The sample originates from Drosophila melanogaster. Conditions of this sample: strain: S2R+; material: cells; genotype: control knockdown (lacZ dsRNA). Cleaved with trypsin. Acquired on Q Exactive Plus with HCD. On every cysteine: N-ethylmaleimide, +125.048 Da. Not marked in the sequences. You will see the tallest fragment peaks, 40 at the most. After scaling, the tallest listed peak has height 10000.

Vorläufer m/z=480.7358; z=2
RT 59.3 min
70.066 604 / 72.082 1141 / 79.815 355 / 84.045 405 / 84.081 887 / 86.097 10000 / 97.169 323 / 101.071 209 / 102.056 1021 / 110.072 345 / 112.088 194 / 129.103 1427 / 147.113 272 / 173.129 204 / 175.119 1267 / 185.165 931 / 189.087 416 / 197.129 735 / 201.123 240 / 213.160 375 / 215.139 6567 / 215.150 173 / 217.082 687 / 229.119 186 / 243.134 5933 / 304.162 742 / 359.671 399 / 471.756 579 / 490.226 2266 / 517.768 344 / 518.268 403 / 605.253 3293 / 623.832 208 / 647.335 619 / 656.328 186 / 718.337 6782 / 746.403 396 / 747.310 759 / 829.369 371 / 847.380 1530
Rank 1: LEIDGEER (0.99)
Molecular formula: C39H65N11O17; Precursor mass error: +1.1 ppm; Share of listed intensity explained: 77%; Backbone bonds with an ion: 6 of 7; Protein: Serine/threonine-protein phosphatase 4 regulatory subunit 2 (PPP4R2r, Q9W2U4); Position in protein: 215-222
Fragment matches:
84.05 → immonium E-H2O
86.10 → immonium L/I
102.06 → immonium E
112.09 → immonium R-NH3
175.12 → y1
201.12 → internal-ID-CO
215.14 → a2
229.12 → internal-ID
243.13 → b2
304.16 → y2
359.67 → y6++
490.23 → y4
605.25 → y5
718.34 → y6
829.37 → y7-H2O
847.38 → y7